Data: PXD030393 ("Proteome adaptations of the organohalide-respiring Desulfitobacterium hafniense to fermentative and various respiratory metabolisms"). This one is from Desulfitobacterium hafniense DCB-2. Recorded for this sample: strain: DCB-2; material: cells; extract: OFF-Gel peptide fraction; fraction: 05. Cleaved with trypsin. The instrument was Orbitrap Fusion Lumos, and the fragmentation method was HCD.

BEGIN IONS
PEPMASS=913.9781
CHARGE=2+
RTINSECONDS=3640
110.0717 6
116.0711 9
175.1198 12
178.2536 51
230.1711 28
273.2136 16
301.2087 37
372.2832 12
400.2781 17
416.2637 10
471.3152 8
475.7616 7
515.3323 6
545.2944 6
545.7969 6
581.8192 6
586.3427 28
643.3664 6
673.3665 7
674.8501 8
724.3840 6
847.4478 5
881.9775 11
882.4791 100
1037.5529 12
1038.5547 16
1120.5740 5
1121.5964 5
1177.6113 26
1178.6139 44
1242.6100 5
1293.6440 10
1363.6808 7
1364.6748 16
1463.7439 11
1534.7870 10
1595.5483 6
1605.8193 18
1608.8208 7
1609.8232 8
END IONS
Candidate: (tmt)-AVADGM(ox)GGHLAGEVAAR
ID confidence: 0.99
Elemental formula: C73[13C]4H128N23[15N]O25S
Monoisotopic mass: 1825.9308 Da
Error: +5.9 ppm
Intensity explained: 40%
Cleavages seen: 9 of 16
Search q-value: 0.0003
Source protein: Protein serine/threonine phosphatase (Dhaf_3847, B8FS75)
Protein's organism: Desulfitobacterium hafniense
Cleavage: one end was not made by the enzyme
Order taken from the database: G7-L10, A11-E13, V14-A16
Peak identities: 301.2087 is b1; 230.1711 is intact tag; 586.3427 is b4; 1177.6113 is y13-CH4SO; 400.2781 is b2; 273.2136 is a1; 372.2832 is a2; 1037.5529 is y11; 175.1198 is y1; 881.9775 is p-CH4SO²⁺; 416.2637 is y4; 471.3152 is b3; 673.3665 is y7; 1363.6808 is y15-CH4SO; 643.3664 is b5; 110.0717 is Imm-H